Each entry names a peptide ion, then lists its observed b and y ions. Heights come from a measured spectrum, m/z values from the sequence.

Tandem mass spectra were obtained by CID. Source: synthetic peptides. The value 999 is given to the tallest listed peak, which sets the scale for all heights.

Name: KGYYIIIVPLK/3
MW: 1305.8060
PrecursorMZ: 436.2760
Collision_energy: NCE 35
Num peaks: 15
228.663 40 y4++
285.205 190 y5++
313.171 110 b5++
341.747 470 y6++
357.250 280 y3
369.713 599 b6++
426.255 370 b7++
456.318 330 y4
475.789 240 b8++
512.250 310 b4
569.402 999 y5
625.334 809 b5
682.486 340 y6
738.419 280 b6
851.503 70 b7

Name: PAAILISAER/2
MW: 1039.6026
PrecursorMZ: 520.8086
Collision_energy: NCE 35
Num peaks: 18
169.097 120 b2
175.119 20 y1
240.134 350 b3
304.162 40 y2
353.218 360 b4
375.199 150 y3
462.231 549 y4
466.302 490 b5
472.282 40 y9++
575.315 799 y5
579.386 250 b6
666.419 100 b7
688.399 999 y6
737.456 20 b8
801.483 270 y7
866.498 20 b9
872.520 430 y8
943.557 90 y9

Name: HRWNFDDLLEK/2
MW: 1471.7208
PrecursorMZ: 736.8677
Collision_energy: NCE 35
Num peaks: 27
276.155 220 y2
294.167 100 b2
371.183 30 b5++
389.239 160 y3
428.696 50 b6++
440.227 10 y7++
480.247 40 b3
486.210 679 b7++
497.248 60 y8++
502.324 709 y4
542.752 859 b8++
590.288 130 y9++
594.290 100 b4
599.294 609 b9++
617.350 839 y5
663.815 859 b10++
668.338 60 y10++
732.377 10 y6
741.358 40 b5
856.385 819 b6
879.446 40 y7
971.412 999 b7
993.489 40 y8
1084.496 320 b8
1179.568 250 y9
1197.580 619 b9
1326.623 360 b10

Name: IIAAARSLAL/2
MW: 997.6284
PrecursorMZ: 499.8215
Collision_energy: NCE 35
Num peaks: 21
203.139 130 y2
227.175 290 b2
298.213 80 b3
298.698 20 b6++
342.214 10 b7++
369.250 60 b4
386.737 60 y8++
398.756 110 b8++
403.255 40 y4
434.274 440 b9++
440.287 100 b5
443.279 30 y9++
559.356 60 y5
596.388 50 b6
630.393 140 y6
683.420 30 b7
701.430 150 y7
772.468 999 y8
796.504 370 b8
867.541 210 b9
885.552 20 y9